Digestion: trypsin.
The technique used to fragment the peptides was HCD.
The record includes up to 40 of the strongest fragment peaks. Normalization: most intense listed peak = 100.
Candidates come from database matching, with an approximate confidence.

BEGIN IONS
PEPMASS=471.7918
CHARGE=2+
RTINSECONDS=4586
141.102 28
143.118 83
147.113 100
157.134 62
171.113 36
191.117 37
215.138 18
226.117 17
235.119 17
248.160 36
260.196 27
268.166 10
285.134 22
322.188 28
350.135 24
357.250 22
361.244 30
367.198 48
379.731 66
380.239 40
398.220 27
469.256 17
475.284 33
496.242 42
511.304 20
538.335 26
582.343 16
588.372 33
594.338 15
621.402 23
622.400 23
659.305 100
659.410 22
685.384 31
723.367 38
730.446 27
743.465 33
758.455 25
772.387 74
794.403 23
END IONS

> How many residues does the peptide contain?
The peptide is 8 residues long.

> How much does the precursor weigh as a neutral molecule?
941.569 Da = 2 × (m/z − 1.00728).

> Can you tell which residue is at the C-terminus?
Lysine [K].

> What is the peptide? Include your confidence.
1. AIHFLLTK [0.99]

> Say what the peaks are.
147.113 = y1, 157.134 = a2, 248.160 = y2, 322.188 = b3, 361.244 = y3, 379.731 = y6^2, 398.220 = int. IHF, 469.256 = b4, 511.304 = int. IHFL, 582.343 = b5, 621.402 = y5, 758.455 = y6
Likely interfering peptide: GLIYEGYK (2+), giving 171.113 = b2, 367.198 = y3, 496.242 = y4, 659.305 = y5, 772.387 = y6